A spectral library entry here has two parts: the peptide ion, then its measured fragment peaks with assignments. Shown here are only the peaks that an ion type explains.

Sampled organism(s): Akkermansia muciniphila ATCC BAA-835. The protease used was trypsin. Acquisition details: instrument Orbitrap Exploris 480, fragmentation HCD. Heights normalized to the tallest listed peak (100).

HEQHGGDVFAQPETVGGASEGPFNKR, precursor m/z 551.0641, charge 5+
Ion at 101.071, int. 31 <immonium Q>
Ion at 110.071, int. 11 <immonium H>
Ion at 120.081, int. 41 <immonium F>
Ion at 129.066, int. 5 <int(GA)>
Ion at 173.128, int. 19 <int(TV-CO)>
Ion at 175.119, int. 8 <y1>
Ion at 199.108, int. 18 <int(PE-CO)>
Ion at 200.103, int. 5 <int(AQ)>
Ion at 201.124, int. 7 <int(TV)>
Ion at 219.113, int. 4 <int(FA)>
Ion at 227.103, int. 24 <int(PE)>
Ion at 310.140, int. 14 <int(PET-H2O)>
Ion at 328.150, int. 16 <int(PET)>
Ion at 331.194, int. 5 <y5^2>
Ion at 359.702, int. 10 <y6^2>
Ion at 381.152, int. 55 <b7^2>
Ion at 417.258, int. 5 <y3>
Ion at 430.686, int. 100 <b8^2>
Ion at 467.742, int. 11 <y8^2>
Ion at 503.262, int. 5 <y9^2>
Ion at 504.220, int. 83 <b9^2>
Ion at 515.928, int. 24 <y15^3>
Ion at 531.769, int. 12 <y10^2>
Ion at 539.739, int. 55 <b10^2>
Ion at 560.281, int. 71 <y11^2>
Ion at 595.254, int. 5 <b11-NH3^2>
Ion at 603.768, int. 33 <b11^2>
Ion at 609.814, int. 23 <y12^2>
Ion at 651.337, int. 5 <y13-H2O^2>
Ion at 660.339, int. 45 <y13^2>
Ion at 708.311, int. 4 <b13-NH3^2>
Ion at 715.859, int. 7 <y14-H2O^2>
Ion at 718.400, int. 37 <y6>
Ion at 724.861, int. 10 <y14^2>
Ion at 761.290, int. 13 <b7>
Ion at 764.379, int. 14 <y15-H2O^2>
Ion at 773.385, int. 45 <y15^2>
Ion at 847.444, int. 12 <y7>
Ion at 860.366, int. 27 <b8>
Ion at 934.476, int. 17 <y8>
Ion at 1005.503, int. 5 <y9>
Ion at 1007.434, int. 10 <b9>
Ion at 1062.536, int. 6 <y10>
Ion at 1078.472, int. 13 <b10>
Ion at 1119.553, int. 31 <y11>
Ion at 1218.627, int. 4 <y12>
Reliability: 0.99

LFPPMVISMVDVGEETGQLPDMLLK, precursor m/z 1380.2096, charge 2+
Ion at 120.081, int. 1 <immonium F>
Ion at 129.102, int. 1 <y1-H2O>
Ion at 147.113, int. 2 <y1>
Ion at 233.165, int. 3 <a2>
Ion at 260.197, int. 3 <y2>
Ion at 261.160, int. 5 <b2>
Ion at 326.153, int. 7 <int(PPM)>
Ion at 328.169, int. 1 <int(PMV)>
Ion at 344.128, int. 3 <int(PDM)>
Ion at 373.281, int. 2 <y3>
Ion at 425.222, int. 18 <int(PPMV)>
Ion at 457.211, int. 3 <int(LPDM)>
Ion at 504.321, int. 6 <y4>
Ion at 538.306, int. 19 <int(PPMVI)>
Ion at 570.297, int. 3 <int(PDMLL)>
Ion at 586.307, int. 1 <b5>
Ion at 625.340, int. 5 <int(PPMVIS)>
Ion at 657.379, int. 2 <a6>
Ion at 685.374, int. 7 <b6>
Ion at 716.401, int. 26 <y6>
Ion at 770.466, int. 1 <a7>
Ion at 798.460, int. 5 <b7>
Ion at 829.486, int. 6 <y7>
Ion at 885.488, int. 2 <b8>
Ion at 1014.565, int. 4 <y9>
Ion at 1016.536, int. 2 <b9>
Ion at 1115.610, int. 6 <b10>
Ion at 1241.122, int. 2 <y23-H2O^2>
Ion at 1241.628, int. 5 <y23-NH3^2>
Ion at 1244.661, int. 3 <y11>
Ion at 1250.134, int. 49 <y23^2>
Ion at 1250.634, int. 100 <y23^2 13C>
Ion at 1373.701, int. 2 <y12>
Ion at 1430.722, int. 11 <y13>
Ion at 1529.789, int. 5 <y14>
Ion at 1743.897, int. 4 <y16>
Ion at 1784.849, int. 2 <b17-H2O>
Ion at 1874.924, int. 1 <y17>
Ion at 1961.948, int. 3 <y18>
Reliability: 0.99